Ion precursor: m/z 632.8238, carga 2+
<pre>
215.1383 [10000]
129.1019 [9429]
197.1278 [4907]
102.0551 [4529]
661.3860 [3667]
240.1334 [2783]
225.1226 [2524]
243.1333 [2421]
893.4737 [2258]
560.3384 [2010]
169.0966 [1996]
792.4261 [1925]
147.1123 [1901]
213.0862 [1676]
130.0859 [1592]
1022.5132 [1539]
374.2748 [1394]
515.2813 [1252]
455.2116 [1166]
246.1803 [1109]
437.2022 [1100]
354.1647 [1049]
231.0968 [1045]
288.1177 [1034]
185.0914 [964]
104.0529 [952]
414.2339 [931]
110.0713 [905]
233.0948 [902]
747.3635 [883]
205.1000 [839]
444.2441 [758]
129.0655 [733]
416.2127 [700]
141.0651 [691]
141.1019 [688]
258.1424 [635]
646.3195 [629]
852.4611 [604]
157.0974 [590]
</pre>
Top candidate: ELETMTGEKVK
Reliability: 99%
Mods: none | Theoretical neutral mass: 1263.6381 Da | Error: -4.0 ppm | Matched intensity: 78% | Protein match: Fatty acid-binding protein, liver (FABP1, P07148) | Position in protein: 70-80 | Species: Homo sapiens | Observed mass: 1263.633 Da
Matched peaks: a1 at 102.0551; imm. M at 104.0529; y1-H2O at 129.1019; y1-NH3 at 130.0859; y1 at 147.1123; TM-CO internal at 205.1000; ET-H2O internal at 213.0862; a2 at 215.1383; b2-H2O at 225.1226; ET internal at 231.0968; TM internal at 233.0948; EK-H2O internal at 240.1334; b2 at 243.1333; y2 at 246.1803; EK internal at 258.1424; TGE internal at 288.1177; b3-H2O at 354.1647; y3 at 374.2748; GEKV internal at 414.2339; TGEK internal at 416.2127; b4-H2O at 455.2116; y5 at 560.3384; y6 at 661.3860; y7 at 792.4261; y8 at 893.4737; y9 at 1022.5132

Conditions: Origin (species): Homo sapiens. Colon mucosa biopsies from ulcerative colitis patients (non-inflamed tissue) and healthy controls were profiled by label-free proteomics to study the host-microbial interacting surface. Ten patients and ten controls were sampled, and each biopsy was analysed in technical triplicate in one batch. Sample details: material: colon mucosa biopsy (sigmoid); clinical group: ulcerative colitis (non-inflamed tissue); method: nanoLC C18, Q Exactive Plus, positive DDA, label-free. Fragmentation by HCD.